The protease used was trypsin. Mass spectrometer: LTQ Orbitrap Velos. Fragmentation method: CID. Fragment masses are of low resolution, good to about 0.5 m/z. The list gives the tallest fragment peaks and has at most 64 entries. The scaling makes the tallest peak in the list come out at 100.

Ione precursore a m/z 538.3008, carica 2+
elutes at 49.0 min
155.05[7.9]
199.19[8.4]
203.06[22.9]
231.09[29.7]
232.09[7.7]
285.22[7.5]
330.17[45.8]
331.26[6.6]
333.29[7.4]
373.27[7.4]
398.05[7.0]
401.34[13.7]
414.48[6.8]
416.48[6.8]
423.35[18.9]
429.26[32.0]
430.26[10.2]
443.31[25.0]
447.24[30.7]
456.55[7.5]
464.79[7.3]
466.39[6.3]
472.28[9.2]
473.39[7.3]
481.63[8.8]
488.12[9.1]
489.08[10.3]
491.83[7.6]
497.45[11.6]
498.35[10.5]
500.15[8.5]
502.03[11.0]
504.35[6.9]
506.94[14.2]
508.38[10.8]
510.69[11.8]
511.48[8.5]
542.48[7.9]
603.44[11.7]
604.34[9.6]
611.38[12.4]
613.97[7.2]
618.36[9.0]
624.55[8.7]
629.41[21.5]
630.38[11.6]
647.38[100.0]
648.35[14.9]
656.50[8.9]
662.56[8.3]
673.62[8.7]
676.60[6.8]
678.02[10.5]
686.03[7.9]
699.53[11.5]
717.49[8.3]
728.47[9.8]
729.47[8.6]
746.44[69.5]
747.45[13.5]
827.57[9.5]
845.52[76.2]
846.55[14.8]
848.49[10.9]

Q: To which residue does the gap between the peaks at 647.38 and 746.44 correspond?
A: The residue matching the gap of 99.06 is valine (V), residue mass 99.07.

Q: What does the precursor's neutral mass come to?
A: Evaluating 2 × (m/z − 1.00728) gives 1074.587 Da.

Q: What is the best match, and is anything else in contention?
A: VMVVLSNTGR - 99%

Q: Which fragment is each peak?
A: y3 = 333.29; y4 = 447.24; y6 = 647.38; y7 = 746.44; y8 = 845.52; y8++ = 423.35; b2 = 231.09; b3 = 330.17; b4 = 429.26; b5 = 542.48; b6 = 629.41; y7-H2O = 728.47; b6-H2O = 611.38; a2 = 203.06; a4 = 401.34; y6 iso1 = 648.35; y7 iso1 = 747.45; y8 iso1 = 846.55